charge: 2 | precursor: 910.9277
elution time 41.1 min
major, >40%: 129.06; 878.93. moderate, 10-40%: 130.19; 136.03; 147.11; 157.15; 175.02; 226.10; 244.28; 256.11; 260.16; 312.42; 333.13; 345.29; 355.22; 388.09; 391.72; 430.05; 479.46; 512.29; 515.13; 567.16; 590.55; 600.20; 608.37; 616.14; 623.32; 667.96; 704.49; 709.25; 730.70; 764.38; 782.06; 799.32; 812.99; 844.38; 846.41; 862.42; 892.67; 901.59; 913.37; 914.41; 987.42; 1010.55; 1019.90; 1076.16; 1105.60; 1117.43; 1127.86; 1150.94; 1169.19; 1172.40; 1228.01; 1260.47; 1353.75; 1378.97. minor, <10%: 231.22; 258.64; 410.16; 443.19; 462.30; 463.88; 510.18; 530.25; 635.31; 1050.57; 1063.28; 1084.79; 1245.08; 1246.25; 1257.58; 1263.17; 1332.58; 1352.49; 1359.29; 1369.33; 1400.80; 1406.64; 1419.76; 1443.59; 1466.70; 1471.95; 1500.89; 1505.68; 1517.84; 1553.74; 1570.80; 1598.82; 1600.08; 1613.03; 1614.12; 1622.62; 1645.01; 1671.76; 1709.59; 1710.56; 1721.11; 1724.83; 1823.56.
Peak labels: 147.11 -> y1 +K; 333.13 -> y2 +W; 462.30 -> y3 +E; 844.38 -> y7; 1117.43 -> y10 +SAD; 1517.84 -> y14; 704.49 -> b6; 862.42 -> b8 +SA; 129.06 -> a1 or y1-H2O
Proposed peptides:
1. RM[Oxidation]ATEVSADPLGDEWK (99%)
Mods: oxidation on M2
Chemical formula: C77H121N21O28S
Error: -0.1 ppm
Matched intensity: 15%
Cleavages seen: 7 of 15
Observed mass: 1819.841 Da

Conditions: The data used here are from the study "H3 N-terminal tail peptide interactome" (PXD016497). Derived from Xenopus laevis. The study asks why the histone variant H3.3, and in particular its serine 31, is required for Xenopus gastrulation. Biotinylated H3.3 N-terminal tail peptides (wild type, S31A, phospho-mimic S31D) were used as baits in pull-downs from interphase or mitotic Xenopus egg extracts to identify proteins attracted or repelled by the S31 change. Conditions of this sample: material: egg extract; extract: biotinylated H3.3 N-terminal tail peptide pull-down, streptavidin beads. The proteins underwent trypsin digestion. Instrument: Orbitrap Fusion (fragmentation by HCD). MS2 resolution: low (0.5 m/z tolerance).